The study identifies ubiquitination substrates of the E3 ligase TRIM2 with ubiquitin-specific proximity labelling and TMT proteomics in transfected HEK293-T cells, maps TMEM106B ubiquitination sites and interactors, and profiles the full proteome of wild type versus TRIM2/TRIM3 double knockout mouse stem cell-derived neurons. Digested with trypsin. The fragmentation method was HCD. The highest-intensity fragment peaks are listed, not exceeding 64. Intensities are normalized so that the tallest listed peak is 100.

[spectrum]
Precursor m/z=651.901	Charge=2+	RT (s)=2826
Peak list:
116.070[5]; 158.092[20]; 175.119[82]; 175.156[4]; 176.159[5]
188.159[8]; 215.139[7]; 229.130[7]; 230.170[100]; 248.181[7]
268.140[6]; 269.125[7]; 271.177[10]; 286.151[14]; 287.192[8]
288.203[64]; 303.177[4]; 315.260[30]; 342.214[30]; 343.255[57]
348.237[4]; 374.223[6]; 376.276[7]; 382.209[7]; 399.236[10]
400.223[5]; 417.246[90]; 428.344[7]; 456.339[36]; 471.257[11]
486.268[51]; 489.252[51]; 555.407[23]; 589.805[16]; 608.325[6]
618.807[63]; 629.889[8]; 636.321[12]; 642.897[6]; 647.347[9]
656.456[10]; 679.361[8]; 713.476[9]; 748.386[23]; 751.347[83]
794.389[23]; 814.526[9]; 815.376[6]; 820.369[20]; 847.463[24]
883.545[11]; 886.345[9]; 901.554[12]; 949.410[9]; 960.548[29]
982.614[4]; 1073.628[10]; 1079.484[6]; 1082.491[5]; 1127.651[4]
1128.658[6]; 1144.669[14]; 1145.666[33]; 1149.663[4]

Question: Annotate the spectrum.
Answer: 175.12 = y1 +R, 303.18 = y2 +Q, 647.35 = y6, 847.46 = y8 +VT, 960.55 = y9 +I, 343.26 = b1 +[TMT6plex]-L, 456.34 = b2 +I, 555.41 = b3 +V, 656.46 = b4 +T, 713.48 = b5 +G, 814.53 = b6 +T, 901.55 = b7 +S, 158.09 = y1-NH3, 286.15 = y2-NH3, 883.55 = b7-H2O, 982.61 = b8-H2O, 315.26 = a1, 428.34 = a2, 642.90 = precursor-H2O++, 230.17 = tag ion

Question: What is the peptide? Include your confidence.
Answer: {"[TMT6plex]-LIVTGTSVQR": "99%"}